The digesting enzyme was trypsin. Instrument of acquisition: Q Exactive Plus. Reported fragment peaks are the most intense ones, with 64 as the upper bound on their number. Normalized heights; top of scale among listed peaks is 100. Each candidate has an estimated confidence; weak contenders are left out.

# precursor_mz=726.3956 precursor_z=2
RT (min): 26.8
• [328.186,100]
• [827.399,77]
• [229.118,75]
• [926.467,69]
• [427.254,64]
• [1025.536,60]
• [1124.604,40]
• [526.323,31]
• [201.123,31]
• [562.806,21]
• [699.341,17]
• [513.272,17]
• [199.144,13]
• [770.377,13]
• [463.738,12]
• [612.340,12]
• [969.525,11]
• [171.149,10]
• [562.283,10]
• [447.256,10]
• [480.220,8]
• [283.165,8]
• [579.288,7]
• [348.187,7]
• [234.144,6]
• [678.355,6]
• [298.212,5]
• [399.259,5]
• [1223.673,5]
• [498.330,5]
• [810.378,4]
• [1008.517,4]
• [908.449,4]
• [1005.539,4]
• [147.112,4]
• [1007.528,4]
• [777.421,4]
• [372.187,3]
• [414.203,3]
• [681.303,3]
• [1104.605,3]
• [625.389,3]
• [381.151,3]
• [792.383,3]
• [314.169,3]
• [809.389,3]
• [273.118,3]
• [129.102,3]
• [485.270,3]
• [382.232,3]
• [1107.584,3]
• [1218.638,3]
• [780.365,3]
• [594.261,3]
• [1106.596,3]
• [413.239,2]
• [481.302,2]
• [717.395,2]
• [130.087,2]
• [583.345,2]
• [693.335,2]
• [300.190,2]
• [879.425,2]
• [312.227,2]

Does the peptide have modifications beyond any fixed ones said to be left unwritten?
No modification to report.

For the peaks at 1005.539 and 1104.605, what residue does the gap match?
Between the peaks lies a gap of 99.066, matching valine (V), for which the residue mass is 99.068.

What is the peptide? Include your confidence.
DLVVVVGAHDVNSK
Certainty: secure, 99%

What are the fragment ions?
328.186 -> b3+; 827.399 -> y8+; 229.118 -> b2+; 926.467 -> y9+; 427.254 -> b4+; 1025.536 -> y10+; 1124.604 -> y11+; 526.323 -> b5+; 201.123 -> a2+; 562.806 -> y11++; 699.341 -> y6+; 513.272 -> y10++; 199.144 -> VV internal; 770.377 -> y7+; 463.738 -> y9++; 612.340 -> y12++; 171.149 -> VV-CO internal; 562.283 -> y5+; 447.256 -> y4+; 348.187 -> y3+; 234.144 -> y2+; 298.212 -> VVV internal; 399.259 -> a4+; 1223.673 -> y12+; 498.330 -> a5+; 810.378 -> y8-NH3+; 1008.517 -> y10-NH3+; 908.449 -> y9-H2O+; 1005.539 -> b10+; 147.112 -> y1+; 1007.528 -> y10-H2O+; 414.203 -> y8++; 1104.605 -> b11+; 625.389 -> b6+; 381.151 -> GAHD internal; 809.389 -> y8-H2O+; 129.102 -> y1-H2O+; 1107.584 -> y11-NH3+; 1218.638 -> b12+; 1106.596 -> y11-H2O+; 717.395 -> precursor-H2O++; 130.087 -> y1-NH3+; 300.190 -> a3+; 312.227 -> LVV internal

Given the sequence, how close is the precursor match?
The calculated value is m/z 726.3963, and the resulting error is -0.9 ppm.

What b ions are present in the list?
b2, b3, b4, b5, b6, b10, b11 and b12.

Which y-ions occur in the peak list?
y1, y2, y3, y4, y5, y6, y7, y8, y9, y10, y11 and y12.